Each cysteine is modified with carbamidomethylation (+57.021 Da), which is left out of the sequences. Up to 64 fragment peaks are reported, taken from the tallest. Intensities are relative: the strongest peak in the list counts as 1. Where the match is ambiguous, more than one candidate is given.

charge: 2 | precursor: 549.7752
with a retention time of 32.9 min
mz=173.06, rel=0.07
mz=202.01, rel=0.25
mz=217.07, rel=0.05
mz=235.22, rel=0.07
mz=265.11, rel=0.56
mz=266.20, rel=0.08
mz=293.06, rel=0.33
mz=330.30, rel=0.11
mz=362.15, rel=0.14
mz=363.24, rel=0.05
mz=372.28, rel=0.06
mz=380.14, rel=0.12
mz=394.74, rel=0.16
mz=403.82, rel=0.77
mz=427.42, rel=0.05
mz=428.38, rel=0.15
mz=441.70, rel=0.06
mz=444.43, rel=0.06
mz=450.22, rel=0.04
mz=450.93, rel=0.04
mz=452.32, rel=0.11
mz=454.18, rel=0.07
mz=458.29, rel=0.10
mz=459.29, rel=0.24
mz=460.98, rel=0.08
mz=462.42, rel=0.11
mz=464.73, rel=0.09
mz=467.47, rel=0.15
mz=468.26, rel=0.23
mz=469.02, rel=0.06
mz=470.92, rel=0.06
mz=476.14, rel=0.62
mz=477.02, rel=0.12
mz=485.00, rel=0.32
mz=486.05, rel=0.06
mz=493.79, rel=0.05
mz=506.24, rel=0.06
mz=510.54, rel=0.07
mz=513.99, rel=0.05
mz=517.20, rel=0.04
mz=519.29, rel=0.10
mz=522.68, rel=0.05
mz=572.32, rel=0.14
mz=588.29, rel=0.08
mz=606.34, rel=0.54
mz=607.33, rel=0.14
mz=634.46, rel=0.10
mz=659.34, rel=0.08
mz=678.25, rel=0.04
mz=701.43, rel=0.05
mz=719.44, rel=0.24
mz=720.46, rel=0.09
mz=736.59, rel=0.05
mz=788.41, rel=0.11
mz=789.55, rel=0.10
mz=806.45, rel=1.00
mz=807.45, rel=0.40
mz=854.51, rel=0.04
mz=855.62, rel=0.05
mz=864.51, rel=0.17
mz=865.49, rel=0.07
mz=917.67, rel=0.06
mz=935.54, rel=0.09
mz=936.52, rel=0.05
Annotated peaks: y7 (806.45), y7^2 (403.82), a2 (265.11), y5 (606.34), y7+i (807.45), b2 (293.06), y6 (719.44), y8-H2O^2 (459.29), y8^2 (468.26), b7 (864.51), y7-H2O^2 (394.74), y5+i (607.33), b3-H2O (362.15), b3 (380.14), y7-H2O (788.41), y4 (519.29), y8 (935.54), y6+i (720.46), y5-H2O (588.29), b7+i (865.49), y2 (235.22), y2-H2O (217.07), y6-H2O (701.43), y8+i (936.52), y3 (363.24)
Assignment: YESLSRKSE
Probability: 99%
Formula: C46H75N13O18
Theoretical neutral mass: 1097.5353 Da
Mass error: +0.5 ppm
Bond coverage: 7 of 8
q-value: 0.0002
Protein: Tropomyosin (cdc8, Q02088)
Residues: 43-51
Order taken from the database: S8-E9

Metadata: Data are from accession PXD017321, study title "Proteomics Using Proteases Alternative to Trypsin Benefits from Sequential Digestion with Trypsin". Origin (species): Schizosaccharomyces pombe OY26. The sample: strain: oy26; material: whole cell lysate; extract: in-gel digest with GluC. Enzymatic digestion was performed using Glu-C. Acquisition: CID on LTQ Orbitrap Elite. The fragment scans are low resolution (about ±0.5 m/z).